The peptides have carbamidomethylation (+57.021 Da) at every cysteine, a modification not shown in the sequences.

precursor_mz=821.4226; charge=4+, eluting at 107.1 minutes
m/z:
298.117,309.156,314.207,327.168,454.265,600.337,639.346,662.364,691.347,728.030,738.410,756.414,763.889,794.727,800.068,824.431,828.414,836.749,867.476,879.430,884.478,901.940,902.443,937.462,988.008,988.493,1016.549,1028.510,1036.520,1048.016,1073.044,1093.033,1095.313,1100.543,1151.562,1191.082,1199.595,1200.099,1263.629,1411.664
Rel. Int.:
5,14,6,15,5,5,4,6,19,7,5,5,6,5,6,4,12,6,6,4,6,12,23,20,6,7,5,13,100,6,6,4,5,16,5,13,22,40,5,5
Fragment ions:
662.364,y5
763.889,y12^2+
828.414,y13^2+
901.940,y14^2+
937.462,y15^2+
988.008,y16^2+
1036.520,y17^2+
691.347,y17^3+
1100.543,y18^2+
1199.595,y20^2+
800.068,y20^3+
1263.629,y21^2+
314.207,b3
600.337,b6
756.414,b8
884.478,b9
1191.082,y20-NH3^2+
454.265,b5-H2O
639.346,b7-H2O
738.410,b8-H2O
309.156,internal QPT-H2O
327.168,internal QPT
902.443,y14^2+ M+1
1200.099,y20^2+ M+1
What it could be:
  SLLSAQGVQPTQPTAFEFVRPYSDYLNPR selected as M+1 | probable, 90%
PTMs: none
Backbone bonds with an ion: 12 of 28
From protein: Cyclin-T1 (CCNT1, O60563)
Protein positions: 666-694
Precursor neutral mass: 3281.661 Da (M+1 peak)
Order not fixed by the main ion series: S1-L3, S4-Q6, G7-V8, P10-T11, F18-D24, Y25-R29

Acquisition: Biological source: Homo sapiens. Experimental condition: strain: U2OS; treatment: hydroxyurea; time: 24 h; extract: His10-SUMO-2 conjugate purification (denaturing). The peptide ions were fragmented by HCD.